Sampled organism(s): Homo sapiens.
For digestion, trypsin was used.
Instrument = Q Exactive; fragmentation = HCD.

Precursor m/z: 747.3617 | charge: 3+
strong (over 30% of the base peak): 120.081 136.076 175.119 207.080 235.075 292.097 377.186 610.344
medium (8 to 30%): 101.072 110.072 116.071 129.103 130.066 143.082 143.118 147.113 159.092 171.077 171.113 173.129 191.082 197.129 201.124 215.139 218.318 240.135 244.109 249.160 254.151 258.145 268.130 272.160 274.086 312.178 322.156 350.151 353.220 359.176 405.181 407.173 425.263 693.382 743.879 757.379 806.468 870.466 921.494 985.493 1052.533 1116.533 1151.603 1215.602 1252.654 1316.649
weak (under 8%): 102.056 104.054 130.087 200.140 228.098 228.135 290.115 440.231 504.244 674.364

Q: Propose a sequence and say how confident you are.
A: M(+15.99)SGIYWGLTVMDLM(+15.99)GQLHR
Conf.: 99%

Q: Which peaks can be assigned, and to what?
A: immonium Q = 101.07, immonium M = 104.05, immonium H = 110.07, immonium Y = 136.08, int. GI-CO = 143.12, immonium W = 159.09, b2-CH4SO = 171.08, int. GI = 171.11, int. TV-CO = 173.13, y1 = 175.12, int. LT-H2O = 197.13, int. TV = 201.12, a2 = 207.08, int. LT = 215.14, b3-CH4SO = 228.10, b2 = 235.08, int. SGI-H2O = 240.14, int. WG = 244.11, int. GLT-H2O = 254.15, int. SGI = 258.15, int. GLT = 272.16, b3-H2O = 274.09, b3 = 292.10, y2 = 312.18, int. YW-CO = 322.16, int. YW = 350.15, a4 = 377.19, b4 = 405.18, int. YWG = 407.17, y3 = 425.26, b5-CH4SO = 504.24, y5 = 610.34, y6-CH4SO = 693.38, y13++ = 743.88, y6 = 757.38, y7-CH4SO = 806.47, y7 = 870.47, y8-CH4SO = 921.49, y8 = 985.49, y9-CH4SO = 1052.53, y9 = 1116.53, y10-CH4SO = 1151.60, y10 = 1215.60, y11-CH4SO = 1252.65, y11 = 1316.65

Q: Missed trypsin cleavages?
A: No site was missed.

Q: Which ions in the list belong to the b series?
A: b2, b3 and b4.